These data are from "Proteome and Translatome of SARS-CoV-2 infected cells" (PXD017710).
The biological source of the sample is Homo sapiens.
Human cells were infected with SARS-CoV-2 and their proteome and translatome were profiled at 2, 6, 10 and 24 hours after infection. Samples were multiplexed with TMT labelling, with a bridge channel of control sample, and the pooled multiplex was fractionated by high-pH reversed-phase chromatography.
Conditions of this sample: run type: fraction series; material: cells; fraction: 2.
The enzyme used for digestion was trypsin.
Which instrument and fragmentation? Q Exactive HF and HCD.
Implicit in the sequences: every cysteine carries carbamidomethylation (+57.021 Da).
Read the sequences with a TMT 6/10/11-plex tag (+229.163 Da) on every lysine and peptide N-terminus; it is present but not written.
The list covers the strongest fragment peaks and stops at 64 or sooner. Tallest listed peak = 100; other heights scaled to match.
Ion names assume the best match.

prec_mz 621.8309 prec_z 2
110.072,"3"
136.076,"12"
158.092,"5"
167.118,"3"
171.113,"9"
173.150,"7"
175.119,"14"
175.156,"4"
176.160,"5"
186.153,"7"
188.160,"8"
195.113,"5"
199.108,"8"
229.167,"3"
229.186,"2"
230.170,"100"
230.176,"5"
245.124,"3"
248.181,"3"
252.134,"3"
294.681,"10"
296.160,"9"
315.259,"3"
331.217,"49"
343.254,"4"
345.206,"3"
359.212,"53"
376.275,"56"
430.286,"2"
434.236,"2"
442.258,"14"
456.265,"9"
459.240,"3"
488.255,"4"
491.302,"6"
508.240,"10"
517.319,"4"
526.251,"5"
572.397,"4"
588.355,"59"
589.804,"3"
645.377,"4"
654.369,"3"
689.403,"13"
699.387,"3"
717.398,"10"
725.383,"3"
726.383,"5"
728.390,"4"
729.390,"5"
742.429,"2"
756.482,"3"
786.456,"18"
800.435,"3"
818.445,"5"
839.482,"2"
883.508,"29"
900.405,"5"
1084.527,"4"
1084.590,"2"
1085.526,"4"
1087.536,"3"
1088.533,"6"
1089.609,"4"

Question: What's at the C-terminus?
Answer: It is arginine (R).

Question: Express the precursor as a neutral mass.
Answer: 1241.647 Da [(m/z − 1.00728) × 2].

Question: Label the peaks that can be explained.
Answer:
ion	m/z
y1 +R	175.119
y8	900.405
b1 +L	343.254
b2 +S	430.286
b3 +S	517.319
b4 +A	588.355
b5 +E	717.398
b6 +T	818.445
y1-17	158.092
y2-17	245.124
b5-18	699.387
b6-18	800.435
a1	315.259
Y immonium	136.076
tag ion	230.170

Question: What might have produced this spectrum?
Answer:
1. LSSAETYSR 0.99
Further peaks fit a co-eluting peptide: EPPTPDK (2+, m/z 621.36): y1 376.275, b2 456.265, y2 491.302, b4 654.369, y4 689.403, y5 786.456, y6 883.508